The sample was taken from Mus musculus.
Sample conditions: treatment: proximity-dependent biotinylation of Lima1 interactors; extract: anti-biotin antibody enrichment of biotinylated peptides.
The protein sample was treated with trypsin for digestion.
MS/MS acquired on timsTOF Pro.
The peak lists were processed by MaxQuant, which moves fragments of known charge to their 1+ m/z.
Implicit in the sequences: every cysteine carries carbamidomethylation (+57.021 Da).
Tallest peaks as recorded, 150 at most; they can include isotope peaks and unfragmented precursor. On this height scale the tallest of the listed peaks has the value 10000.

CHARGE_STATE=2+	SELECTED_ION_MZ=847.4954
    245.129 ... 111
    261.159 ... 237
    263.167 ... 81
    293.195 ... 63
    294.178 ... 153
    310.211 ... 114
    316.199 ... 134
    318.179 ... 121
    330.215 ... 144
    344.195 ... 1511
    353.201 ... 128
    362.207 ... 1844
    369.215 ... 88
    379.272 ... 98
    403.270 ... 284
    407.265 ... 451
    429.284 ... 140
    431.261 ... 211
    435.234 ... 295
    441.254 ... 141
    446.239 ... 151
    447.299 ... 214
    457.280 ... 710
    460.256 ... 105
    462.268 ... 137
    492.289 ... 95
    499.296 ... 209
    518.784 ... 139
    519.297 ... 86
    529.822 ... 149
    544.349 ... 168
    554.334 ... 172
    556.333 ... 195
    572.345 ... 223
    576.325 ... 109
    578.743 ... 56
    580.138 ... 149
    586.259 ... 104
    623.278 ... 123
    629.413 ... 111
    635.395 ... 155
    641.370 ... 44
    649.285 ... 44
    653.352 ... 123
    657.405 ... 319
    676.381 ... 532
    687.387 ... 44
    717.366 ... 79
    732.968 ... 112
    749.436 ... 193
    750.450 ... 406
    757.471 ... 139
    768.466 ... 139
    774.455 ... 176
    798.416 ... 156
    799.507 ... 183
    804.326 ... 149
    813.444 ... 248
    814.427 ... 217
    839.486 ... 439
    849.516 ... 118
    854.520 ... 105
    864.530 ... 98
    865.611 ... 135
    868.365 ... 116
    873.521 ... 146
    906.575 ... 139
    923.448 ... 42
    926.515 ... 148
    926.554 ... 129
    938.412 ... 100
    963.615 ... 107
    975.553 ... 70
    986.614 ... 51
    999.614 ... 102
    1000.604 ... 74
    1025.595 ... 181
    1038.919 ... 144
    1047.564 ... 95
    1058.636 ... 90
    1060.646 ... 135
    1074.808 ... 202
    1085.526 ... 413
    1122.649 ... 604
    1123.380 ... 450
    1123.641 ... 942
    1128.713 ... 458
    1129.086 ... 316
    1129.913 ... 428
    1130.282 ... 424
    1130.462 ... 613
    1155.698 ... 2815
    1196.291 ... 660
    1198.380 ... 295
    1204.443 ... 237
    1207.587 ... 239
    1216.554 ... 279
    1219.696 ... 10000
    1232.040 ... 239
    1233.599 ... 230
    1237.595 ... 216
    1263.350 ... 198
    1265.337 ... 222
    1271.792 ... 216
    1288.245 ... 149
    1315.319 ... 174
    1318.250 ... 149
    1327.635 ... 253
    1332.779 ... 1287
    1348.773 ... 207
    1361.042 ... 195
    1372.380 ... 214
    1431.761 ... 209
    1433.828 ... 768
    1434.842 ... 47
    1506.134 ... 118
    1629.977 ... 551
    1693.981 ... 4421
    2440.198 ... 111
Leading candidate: FLTLPPVLHLQLM[Oxidation]R (prob. 99%)
Intensity explained: 62%
Neutral mass: 1692.976 Da
Residues whose order the peaks leave open: F1-L2, L10-Q11, L12-R14
Assigned peaks:
1219.696 → y(10)
1693.981 → p
1155.698 → y(10)-CH4SO
362.207 → b(3)
344.195 → b(3)-H2O
1332.779 → y(11)
1433.828 → y(12)
457.280 → b(4)-H2O
1122.649 → y(9)
676.381 → y(5)
407.265 → int(LPPV)
750.450 → b(7)-H2O
657.405 → int(PPVLHL)
435.234 → y(3)
813.444 → y(6)
261.159 → b(2)
572.345 → b(5)
499.296 → y(4)-CH4SO
749.436 → y(6)-CH4SO
1025.595 → y(8)
554.334 → b(5)-H2O
544.349 → a(5)
294.178 → int(PPV)
926.515 → y(7)
768.466 → b(7)
310.211 → int(PVL)
492.289 → int(LHLQ)
1000.604 → b(9)-H2O
1434.842 → y(12) 13C